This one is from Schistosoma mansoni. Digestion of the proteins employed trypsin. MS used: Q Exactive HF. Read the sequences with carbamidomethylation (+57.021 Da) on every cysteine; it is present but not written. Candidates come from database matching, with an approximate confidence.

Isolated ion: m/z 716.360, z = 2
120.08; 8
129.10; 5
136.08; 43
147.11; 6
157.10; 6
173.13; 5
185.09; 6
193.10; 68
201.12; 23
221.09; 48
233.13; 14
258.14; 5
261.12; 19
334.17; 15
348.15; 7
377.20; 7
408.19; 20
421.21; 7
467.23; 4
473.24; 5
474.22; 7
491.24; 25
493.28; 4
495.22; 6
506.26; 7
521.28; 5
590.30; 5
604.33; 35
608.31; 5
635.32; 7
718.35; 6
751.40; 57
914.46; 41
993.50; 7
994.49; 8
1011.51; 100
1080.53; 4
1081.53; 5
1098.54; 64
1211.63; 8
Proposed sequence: GYISPYFLNTEK 99%
Elemental formula: C68H98N14O20; Theoretical neutral mass: 1430.7082 Da; Intensity explained: 97%; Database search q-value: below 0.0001; Order taken from the database: G1-Y2, T10-E11
Fragment ions: 1011.51 (y8) | 193.10 (a2) | 1098.54 (y9) | 751.40 (y6) | 221.09 (b2) | 136.08 (Imm-Y) | 914.46 (y7) | 604.33 (y5) | 491.24 (y4) | 201.12 (internal IS) | 408.19 (internal PYF) | 261.12 (internal PY) | 334.17 (b3) | 233.13 (internal PY-28) | 120.08 (Imm-F) | 1211.63 (y10) | 994.49 (y8-17) | 348.15 (internal SPY) | 506.26 (y8^2+) | 377.20 (y3) | 474.22 (y4-17) | 421.21 (b4) | 635.32 (internal PYFLN) | 993.50 (y8-18) | 157.10 (internal SP-28) | 147.11 (y1) | 495.22 (internal SPYF) | 185.09 (internal SP) | 473.24 (y4-18) | 129.10 (y1-18) | 173.13 (internal IS-28) | 258.14 (y2-18) | 521.28 (internal PYFL) | 1081.53 (y9-18 M+1) | 1080.53 (y9-18)